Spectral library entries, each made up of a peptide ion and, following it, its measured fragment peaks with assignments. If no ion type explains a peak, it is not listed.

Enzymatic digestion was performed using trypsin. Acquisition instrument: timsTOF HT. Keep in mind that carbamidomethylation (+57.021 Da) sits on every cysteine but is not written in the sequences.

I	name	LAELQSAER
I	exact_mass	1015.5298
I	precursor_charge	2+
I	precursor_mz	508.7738
| Peak m/z | height | label |
| :-: | :-: | :-: |
| 295.65 | 12 | y5^2 |
| 304.16 | 24 | y2 |
| 314.17 | 176 | b3 |
| 375.20 | 72 | y3 |
| 399.26 | 28 | a4 |
| 427.25 | 59 | b4 |
| 452.23 | 19 | y8^2 |
| 462.23 | 429 | y4 |
| 499.77 | 21 | parent-18^2 |
| 527.32 | 12 | a5 |
| 555.31 | 25 | b5 |
| 572.28 | 32 | y5-18 |
| 573.26 | 83 | y5-17 |
| 590.29 | 748 | y5 |
| 686.35 | 15 | y6-17 |
| 703.38 | 681 | y6 |
| 814.40 | 93 | y7-18 |
| 815.39 | 22 | y7-17 |
| 832.42 | 999 | y7 |
| 885.44 | 36 | y8-18 |
| 886.42 | 21 | y8-17 |
| 886.45 | 36 | y8-18 M+1 |
| 903.45 | 538 | y8 |
| 1016.54 | 135 | parent |
Estimated confidence: confident